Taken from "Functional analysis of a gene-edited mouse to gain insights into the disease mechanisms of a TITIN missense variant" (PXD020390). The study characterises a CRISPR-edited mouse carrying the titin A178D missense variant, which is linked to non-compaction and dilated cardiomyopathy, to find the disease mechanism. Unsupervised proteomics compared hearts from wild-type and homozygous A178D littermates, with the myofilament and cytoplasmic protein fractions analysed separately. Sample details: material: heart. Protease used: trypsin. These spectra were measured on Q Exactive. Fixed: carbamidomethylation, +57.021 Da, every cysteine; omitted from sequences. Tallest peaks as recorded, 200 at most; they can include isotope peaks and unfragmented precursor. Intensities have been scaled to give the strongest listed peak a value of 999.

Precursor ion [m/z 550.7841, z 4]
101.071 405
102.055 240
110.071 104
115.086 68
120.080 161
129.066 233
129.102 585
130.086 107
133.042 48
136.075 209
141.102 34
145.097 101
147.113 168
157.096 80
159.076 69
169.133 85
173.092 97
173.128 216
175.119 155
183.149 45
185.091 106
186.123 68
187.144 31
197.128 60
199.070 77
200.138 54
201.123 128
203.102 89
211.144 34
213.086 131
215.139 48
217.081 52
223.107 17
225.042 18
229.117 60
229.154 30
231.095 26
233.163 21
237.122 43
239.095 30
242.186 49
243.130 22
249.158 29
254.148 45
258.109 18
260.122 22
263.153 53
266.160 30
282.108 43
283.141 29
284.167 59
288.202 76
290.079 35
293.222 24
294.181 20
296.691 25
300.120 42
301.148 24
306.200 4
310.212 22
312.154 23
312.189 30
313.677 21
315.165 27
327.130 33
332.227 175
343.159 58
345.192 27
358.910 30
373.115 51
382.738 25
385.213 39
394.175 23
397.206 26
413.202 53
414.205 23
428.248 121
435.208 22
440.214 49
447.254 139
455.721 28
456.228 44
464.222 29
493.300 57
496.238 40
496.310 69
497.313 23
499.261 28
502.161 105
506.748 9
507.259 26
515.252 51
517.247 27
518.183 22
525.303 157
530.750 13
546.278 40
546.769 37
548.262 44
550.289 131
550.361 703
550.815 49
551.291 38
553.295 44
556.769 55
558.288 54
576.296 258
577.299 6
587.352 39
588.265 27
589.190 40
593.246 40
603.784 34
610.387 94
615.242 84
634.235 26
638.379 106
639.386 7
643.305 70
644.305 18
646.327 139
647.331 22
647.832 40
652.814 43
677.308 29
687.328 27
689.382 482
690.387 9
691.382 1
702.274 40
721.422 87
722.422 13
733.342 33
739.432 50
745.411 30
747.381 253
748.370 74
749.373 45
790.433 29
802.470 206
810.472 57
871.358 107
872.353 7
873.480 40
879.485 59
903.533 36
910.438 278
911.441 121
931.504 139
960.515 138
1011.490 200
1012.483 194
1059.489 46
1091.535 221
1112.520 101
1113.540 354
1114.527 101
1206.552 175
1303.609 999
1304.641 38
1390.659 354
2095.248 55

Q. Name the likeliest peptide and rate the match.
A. LKGEPLTASPDCEIIEDGKK, probability 99%

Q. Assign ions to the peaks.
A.
y11 1303.609
y1-H2O 129.102
y6 689.382
y12 1390.659
y5 576.296
imm. E 102.055
y9 1091.535
y7 802.470
y3 332.227
y10 1206.552
y1 147.113
b5 525.303
y4 447.254
y8 931.504
int. PD 213.086
b4 428.248
y1-NH3 130.086
b6 638.379
int. SP 185.091
int. PDCE 502.161
int. TA-CO 145.097
int. TA 173.092
a6 610.387
b7-H2O 721.422
int. PDCEI 615.242
int. SP-CO 157.096
y11-H2O++ 643.305
int. AS 159.076
int. KG 186.123
int. LT-H2O 197.128
b9-H2O 879.485
b8 810.472
y5-H2O 558.288
b5++ 263.153
int. PDC 373.115
b7 739.432
b2 242.186
int. LT 215.139
imm. C(cam) 133.042
int. PL-CO 183.149
b5-H2O++ 254.148
int. SPD-H2O 282.108
int. SPD 300.120
y9++ 546.278
int. CE 290.079
b3-H2O++ 141.102
int. PL 211.144
y10++ 603.784
int. LT-CO 187.144
int. PLT 312.189
y12+++ 464.222
int. KGE 315.165
y6++ 345.192
int. GEPL 397.206
int. DGK 301.148
int. TAS 260.122
y11+++ 435.208
int. PLT-H2O 294.181
b7-H2O isotope 722.422
y6 isotope 690.387
b6 isotope 639.386
y5 isotope 577.299

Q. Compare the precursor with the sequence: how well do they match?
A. The expected m/z is 550.7846, making the error -0.9 ppm.